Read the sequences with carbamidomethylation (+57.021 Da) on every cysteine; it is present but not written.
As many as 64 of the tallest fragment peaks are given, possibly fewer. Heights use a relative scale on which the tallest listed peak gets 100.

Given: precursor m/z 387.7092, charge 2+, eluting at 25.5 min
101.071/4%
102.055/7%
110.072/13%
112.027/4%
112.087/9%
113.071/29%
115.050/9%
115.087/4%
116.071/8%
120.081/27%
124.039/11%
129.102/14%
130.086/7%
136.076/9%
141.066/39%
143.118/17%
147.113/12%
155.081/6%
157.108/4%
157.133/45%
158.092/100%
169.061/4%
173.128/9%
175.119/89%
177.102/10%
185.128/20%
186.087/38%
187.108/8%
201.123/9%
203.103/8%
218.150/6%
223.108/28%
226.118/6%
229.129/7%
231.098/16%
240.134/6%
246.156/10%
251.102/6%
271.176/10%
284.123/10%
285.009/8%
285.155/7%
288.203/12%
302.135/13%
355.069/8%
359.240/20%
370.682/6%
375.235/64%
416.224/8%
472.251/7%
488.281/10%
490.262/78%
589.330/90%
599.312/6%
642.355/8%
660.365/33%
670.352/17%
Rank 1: NAVDSLR (0.99)
Modifications: none | Formula: C31H55N11O12 | Share of listed intensity explained: 55% | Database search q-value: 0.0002 | From protein: Allophycocyanin, beta subunit (apcF, O50209) | Protein positions: 22-28 | Protein's organism: Synechococcus elongatus | Residues the ladder does not order: none
Fragment ions: a2 (158.092); y5 (589.330); y1 (175.119); y4 (490.262); y3 (375.235); b2 (186.087); y6 (660.365); int VDS (302.135); y2 (288.203); int VDS-H2O (284.123); y2-NH3 (271.176); int SL-CO (173.128); int SL (201.123); imm R-NH3 (112.087); y6-H2O (642.355); y4-H2O (472.251); b3 (285.155); y1-H2O (157.108); b2-NH3 (169.061)

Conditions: Origin (species): Synechococcus elongatus PCC 7942 = FACHB-805. Experimental condition: strain: PCC 7942; material: isolated thylakoid membranes; genotype: wild type; medium: BG11; treatment: growth light (40 µmol photons m-2 s-1); time: 14 days. Proteins were subjected to digestion with trypsin. The spectra were recorded on Q Exactive.